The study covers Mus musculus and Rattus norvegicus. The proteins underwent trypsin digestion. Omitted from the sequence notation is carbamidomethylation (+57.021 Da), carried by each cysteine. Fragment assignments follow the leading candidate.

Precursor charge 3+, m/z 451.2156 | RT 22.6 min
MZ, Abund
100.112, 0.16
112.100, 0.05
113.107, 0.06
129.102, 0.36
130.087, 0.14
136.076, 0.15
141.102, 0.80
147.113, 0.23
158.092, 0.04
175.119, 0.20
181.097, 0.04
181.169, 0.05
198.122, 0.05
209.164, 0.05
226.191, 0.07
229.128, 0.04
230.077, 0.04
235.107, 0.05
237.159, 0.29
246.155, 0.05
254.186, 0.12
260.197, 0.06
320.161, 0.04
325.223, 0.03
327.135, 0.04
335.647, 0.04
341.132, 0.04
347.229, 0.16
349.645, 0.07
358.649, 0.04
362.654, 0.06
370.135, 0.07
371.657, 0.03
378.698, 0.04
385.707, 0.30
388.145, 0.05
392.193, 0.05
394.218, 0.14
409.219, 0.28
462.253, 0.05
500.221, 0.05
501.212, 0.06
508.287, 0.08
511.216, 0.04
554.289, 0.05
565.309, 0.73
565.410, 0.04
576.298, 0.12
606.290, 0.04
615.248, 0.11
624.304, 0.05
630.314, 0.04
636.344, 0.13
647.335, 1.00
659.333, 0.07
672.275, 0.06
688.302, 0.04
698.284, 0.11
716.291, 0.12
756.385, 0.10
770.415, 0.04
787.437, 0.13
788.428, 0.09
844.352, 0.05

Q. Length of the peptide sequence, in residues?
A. The peptide has 12 residues.

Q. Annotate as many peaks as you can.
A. {"y1": 175.119, "y2": 246.155, "y3": 409.219, "y4": 508.287, "y5": 565.309, "y6": 636.344, "b2": 230.077, "b5": 615.248, "b6": 716.291, "b6^2+": 358.649, "b8": 844.352, "y1-NH3": 158.092, "y2-NH3": 229.128, "y3-NH3": 392.193, "b6-H2O": 698.284, "b6-H2O^2+": 349.645, "a6": 688.302, "internal GVY": 320.161, "internal NRDN": 500.221, "immonium Y": 136.076}

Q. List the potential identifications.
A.
  DNRDNTAGVYAR	0.99

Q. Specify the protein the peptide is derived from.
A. Cadherin-11 (Cdh11, P55288, Mus musculus), residues 545 to 556 (not unique: other genes encoding it, 1).

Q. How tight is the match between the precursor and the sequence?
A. The theoretical value, m/z 451.2165, yields a relative error of -2.0 ppm.

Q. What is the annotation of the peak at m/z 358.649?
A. The peak at m/z 358.649 is b6^2+: the first 6 residues (DNRDNT), charge 2+.